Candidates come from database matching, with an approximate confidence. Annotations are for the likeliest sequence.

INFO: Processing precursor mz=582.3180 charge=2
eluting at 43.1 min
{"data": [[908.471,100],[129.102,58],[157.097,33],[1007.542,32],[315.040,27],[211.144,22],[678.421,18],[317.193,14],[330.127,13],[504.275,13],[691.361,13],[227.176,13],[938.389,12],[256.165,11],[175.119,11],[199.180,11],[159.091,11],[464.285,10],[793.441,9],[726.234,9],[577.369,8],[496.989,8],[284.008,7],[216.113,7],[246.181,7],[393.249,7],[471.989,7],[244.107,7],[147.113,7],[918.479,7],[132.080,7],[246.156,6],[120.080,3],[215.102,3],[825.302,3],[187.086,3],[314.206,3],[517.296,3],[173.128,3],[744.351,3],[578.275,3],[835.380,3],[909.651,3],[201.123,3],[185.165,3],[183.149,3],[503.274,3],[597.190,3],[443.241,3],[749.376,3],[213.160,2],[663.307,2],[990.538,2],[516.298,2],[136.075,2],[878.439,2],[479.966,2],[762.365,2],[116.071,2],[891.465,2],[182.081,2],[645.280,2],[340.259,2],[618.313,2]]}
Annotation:
* 120.080 = Imm-F
* 129.102 = a2
* 147.113 = y1
* 157.097 = b2
* 215.102 = internal VN(deam)
* 246.181 = y2
* 256.165 = b3
* 330.127 = internal VN(deam)D
* 393.249 = y3
* 464.285 = y4
* 504.275 = y9²⁺
* 577.369 = y5
* 678.421 = y6
* 793.441 = y7
* 908.471 = y8
* 1007.542 = y9
Shortlist:
#1 GVVN(deam)DTIAFVK - confident, 99%
Elemental formula: C53H86N12O17
Calculated mass: 1162.6234 Da
Precursor mass error: -1.7 ppm
Share of listed intensity explained: 55%
Source protein: Histidine ammonia-lyase (HAL, P42357)
Species: Homo sapiens
Precursor neutral mass: 1162.621 Da

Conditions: Species sampled: Homo sapiens. Fragmentation was done with HCD.